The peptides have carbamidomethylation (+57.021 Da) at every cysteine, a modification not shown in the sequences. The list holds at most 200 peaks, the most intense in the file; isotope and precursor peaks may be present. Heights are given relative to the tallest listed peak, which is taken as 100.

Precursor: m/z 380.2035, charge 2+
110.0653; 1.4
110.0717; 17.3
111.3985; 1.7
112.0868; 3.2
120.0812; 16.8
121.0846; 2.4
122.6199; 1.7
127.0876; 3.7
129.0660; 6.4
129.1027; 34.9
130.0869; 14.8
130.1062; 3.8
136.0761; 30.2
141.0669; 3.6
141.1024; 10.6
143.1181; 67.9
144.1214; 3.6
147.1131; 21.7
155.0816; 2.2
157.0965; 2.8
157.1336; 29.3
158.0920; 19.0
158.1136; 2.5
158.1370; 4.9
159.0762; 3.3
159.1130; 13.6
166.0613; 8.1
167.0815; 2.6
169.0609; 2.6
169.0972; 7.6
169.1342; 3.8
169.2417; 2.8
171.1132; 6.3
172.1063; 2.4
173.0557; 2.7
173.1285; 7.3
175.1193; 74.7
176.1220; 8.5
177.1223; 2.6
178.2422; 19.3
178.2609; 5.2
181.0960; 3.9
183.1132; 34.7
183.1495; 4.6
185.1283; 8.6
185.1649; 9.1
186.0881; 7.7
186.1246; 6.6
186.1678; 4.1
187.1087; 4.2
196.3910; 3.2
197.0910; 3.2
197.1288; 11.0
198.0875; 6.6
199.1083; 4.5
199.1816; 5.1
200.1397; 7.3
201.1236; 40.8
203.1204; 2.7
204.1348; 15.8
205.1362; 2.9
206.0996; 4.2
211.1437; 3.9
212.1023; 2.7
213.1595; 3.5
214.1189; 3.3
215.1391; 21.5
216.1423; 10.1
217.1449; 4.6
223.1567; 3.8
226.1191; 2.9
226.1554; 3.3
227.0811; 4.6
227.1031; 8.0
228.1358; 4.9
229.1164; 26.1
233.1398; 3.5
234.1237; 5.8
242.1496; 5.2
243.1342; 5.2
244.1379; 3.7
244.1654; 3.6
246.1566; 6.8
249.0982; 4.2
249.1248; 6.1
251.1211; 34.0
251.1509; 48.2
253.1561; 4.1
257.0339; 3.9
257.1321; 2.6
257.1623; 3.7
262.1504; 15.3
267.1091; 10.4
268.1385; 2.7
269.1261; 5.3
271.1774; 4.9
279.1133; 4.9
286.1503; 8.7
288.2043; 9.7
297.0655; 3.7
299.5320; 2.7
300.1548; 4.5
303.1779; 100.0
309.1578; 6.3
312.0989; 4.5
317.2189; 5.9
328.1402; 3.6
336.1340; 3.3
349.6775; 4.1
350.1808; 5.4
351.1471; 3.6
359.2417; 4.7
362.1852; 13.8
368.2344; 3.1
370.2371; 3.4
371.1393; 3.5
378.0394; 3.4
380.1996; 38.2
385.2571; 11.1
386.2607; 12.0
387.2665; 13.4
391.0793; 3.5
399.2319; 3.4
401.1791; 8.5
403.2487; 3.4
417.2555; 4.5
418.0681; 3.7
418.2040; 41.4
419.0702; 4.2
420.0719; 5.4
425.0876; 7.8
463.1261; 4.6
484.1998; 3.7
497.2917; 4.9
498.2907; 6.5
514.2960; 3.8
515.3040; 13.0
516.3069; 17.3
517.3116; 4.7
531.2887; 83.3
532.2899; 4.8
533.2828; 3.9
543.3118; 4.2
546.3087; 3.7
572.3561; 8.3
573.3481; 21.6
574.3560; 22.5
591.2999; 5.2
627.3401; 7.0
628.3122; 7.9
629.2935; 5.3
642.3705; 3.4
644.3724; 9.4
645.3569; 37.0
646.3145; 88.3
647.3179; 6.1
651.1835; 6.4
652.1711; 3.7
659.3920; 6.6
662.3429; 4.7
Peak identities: 175.1193 is y(1) | 246.1566 is y(2) | 303.1779 is y(3) | 418.2040 is y(4) | 531.2887 is y(5) | 646.3145 is y(6) | 229.1164 is b(2) | 158.0920 is y(1)-NH3 | 286.1503 is y(3)-NH3 | 401.1791 is y(4)-NH3 | 628.3122 is y(6)-H2O | 629.2935 is y(6)-NH3 | 201.1236 is a(2) | 112.0868 is immonium R-NH3 | 176.1220 is y(1) iso1 | 532.2899 is y(5) iso1 | 647.3179 is y(6) iso1
Matches:
  LDLDGAR	99%
Chemical formula: C31H54N10O12; Precursor mass error: +0.2 ppm; Share of listed intensity explained: 31%; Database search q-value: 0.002; Observed mass: 758.392 Da

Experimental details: Sample source (organism): Moorella thermoacetica ATCC 39073. Proteins extracted with 1% SDS and 8 M urea, sonicated, trypsin digested, C18 spin column cleanup; EASY-nano-LC 1200 coupled to Orbitrap Fusion Lumos, DDA, label-free. Recorded for this sample: strain: ATCC 39073. Digestion: trypsin. Instrument = Orbitrap Fusion Lumos; fragmentation = HCD.